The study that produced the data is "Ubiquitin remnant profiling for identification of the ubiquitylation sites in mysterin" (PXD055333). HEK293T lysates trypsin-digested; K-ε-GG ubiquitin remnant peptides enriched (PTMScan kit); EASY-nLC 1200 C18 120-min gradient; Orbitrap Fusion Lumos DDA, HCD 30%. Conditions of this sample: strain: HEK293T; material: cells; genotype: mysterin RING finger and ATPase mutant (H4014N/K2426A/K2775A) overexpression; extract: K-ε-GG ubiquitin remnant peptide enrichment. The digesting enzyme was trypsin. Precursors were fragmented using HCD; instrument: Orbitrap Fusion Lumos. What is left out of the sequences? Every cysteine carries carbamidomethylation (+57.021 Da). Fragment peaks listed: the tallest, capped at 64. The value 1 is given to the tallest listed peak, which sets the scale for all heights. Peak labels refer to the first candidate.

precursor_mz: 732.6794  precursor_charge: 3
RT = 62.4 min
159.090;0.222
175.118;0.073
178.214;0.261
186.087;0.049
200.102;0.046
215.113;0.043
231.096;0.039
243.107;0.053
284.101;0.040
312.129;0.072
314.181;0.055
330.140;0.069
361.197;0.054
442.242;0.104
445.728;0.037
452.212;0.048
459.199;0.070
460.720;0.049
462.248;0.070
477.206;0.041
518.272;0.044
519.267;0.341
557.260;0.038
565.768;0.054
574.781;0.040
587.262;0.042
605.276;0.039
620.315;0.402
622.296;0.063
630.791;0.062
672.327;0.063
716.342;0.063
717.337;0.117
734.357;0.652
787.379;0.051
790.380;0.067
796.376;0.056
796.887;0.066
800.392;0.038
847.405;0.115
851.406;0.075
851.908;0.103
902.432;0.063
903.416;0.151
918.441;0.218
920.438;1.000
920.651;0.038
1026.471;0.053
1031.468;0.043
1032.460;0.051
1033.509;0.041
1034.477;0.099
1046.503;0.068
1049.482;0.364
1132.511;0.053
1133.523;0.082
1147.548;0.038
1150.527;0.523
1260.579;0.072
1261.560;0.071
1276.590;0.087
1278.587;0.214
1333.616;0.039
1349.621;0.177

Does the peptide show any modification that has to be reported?
Yep: a diglycine remnant of ubiquitin on K8.

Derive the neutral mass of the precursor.
Take the m/z, subtract 1.00728, multiply what remains by 3, and you get 2195.016 Da.

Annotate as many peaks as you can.
159.090 (imm W), 175.118 (y1), 186.087 (b3), 200.102 (int. AQ), 215.113 (a4), 231.096 (int. TE), 243.107 (b4), 312.129 (b5-H2O), 314.181 (int. K(+114.04)A), 330.140 (b5), 361.197 (y2), 442.242 (int. QK(+114.04)A), 452.212 (y7-NH3²⁺), 459.199 (b6-H2O), 460.720 (y7²⁺), 462.248 (y3), 477.206 (b6), 518.272 (int. FQK(+114.04)), 519.267 (y4), 565.768 (b11-NH3²⁺), 587.262 (b7-H2O), 620.315 (y5), 630.791 (y10-H2O²⁺), 716.342 (y6-H2O), 717.337 (y6-NH3), 734.357 (y6), 787.379 (y12-H2O²⁺), 796.376 (y12²⁺), 847.405 (b8), 851.406 (y13-H2O²⁺), 851.908 (y13-NH3²⁺), 902.432 (y7-H2O), 903.416 (y7-NH3), 918.441 (b9), 920.438 (y7), 1031.468 (y8-H2O), 1032.460 (y8-NH3), 1034.477 (y17²⁺), 1046.503 (b10), 1049.482 (y8), 1132.511 (y9-H2O), 1147.548 (b11), 1150.527 (y9), 1260.579 (y10-H2O), 1261.560 (y10-NH3), 1276.590 (b12), 1278.587 (y10), 1349.621 (y11)

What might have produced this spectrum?
GAGGSFQK(+114.04)AQTEWNTGTWR
Estimated confidence: almost certain

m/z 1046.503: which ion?
At m/z 1046.503: b10, corresponding to the first 10 residues (GAGGSFQKAQ), charge 1+.

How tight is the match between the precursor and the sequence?
The deviation from the calculated m/z of 732.6788 is +0.9 ppm.

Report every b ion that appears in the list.
b3, b4, b5, b6, b8, b9, b10, b11 and b12.